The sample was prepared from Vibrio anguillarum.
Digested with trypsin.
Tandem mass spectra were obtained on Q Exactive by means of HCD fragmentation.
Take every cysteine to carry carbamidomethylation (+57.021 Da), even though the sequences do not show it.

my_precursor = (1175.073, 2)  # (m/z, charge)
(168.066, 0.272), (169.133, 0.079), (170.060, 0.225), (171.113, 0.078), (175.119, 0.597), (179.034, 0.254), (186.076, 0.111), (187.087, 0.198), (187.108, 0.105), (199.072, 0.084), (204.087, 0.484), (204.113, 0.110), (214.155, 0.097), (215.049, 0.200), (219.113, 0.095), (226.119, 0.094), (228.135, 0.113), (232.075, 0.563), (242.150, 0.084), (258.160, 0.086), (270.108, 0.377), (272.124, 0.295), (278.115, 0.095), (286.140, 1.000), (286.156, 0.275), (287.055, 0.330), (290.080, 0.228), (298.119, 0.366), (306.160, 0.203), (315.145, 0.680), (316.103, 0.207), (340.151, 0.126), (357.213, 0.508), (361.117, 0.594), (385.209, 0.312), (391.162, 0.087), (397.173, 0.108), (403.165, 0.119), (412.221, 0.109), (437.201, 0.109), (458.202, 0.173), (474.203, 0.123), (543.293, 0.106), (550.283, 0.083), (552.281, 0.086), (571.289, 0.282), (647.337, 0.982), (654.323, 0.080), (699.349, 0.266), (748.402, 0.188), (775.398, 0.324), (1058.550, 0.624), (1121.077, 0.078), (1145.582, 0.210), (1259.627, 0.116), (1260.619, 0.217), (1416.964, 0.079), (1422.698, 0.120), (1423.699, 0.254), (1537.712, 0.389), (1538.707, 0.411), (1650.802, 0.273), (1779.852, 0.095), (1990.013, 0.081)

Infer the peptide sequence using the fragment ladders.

Precursor m/z = 1175.073, charge = 2+, neutral mass = 2348.131 Da.

y ladder, read from the C-terminal end, beginning with water plus a proton (19.018):
y1 175.119: +156.101 = R
y2 306.160: +131.041 = M
y3 437.201: +131.041 = M
y4 550.283: +113.082 = L/I
y5 647.337: +97.054 = P
y6 775.398: +128.061 = Q
y? 1058.550: +283.152 = perhaps P + W (order unknown)
y? 1145.582: +87.032 = S
y? 1259.627: +114.045 = N
y? 1422.698: +163.071 = Y
y? 1537.712: +115.014 = D
y? 1650.802: +113.090 = L/I
Step from the final y ion to the whole peptide (MH+): 698.34 = an unassigned stretch

The b series goes from the N-terminus, and its starting value is a proton (1.007):
b2 171.113: +170.106 = perhaps A + V, or G + L/I (order unknown)
b3 286.140: +115.027 = D
b4 385.209: +99.069 = V
b5 571.289: +186.080 = W
b6 699.349: +128.060 = Q

Combined: [170.106]DVWQLDYNS[283.152]QPLMMR. These steps give only the mass of each gap. I and L are not distinguished.

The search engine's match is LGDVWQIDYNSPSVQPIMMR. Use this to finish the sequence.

The gap of 170.106 is LG, calculated 170.106.
The gap of 283.152 is PSV, calculated 283.153.
The peptide's calculated mass is 2348.129 Da.

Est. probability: 99%
What each peak is:
171.113  b(2)
175.119  y(1)
272.124  int GDV
286.140  b(3)
306.160  y(2)
357.213  a(4)
385.209  b(4)
412.221  int PSVQ
437.201  y(3)
458.202  int GDVW
543.293  a(5)
550.283  y(4)
571.289  b(5)
647.337  y(5)
699.349  b(6)
775.398  y(6)
1058.550  y(9)
1145.582  y(10)
1259.627  y(11)
1422.698  y(12)
1537.712  y(13)
1538.707  y(13)+i
1650.802  y(14)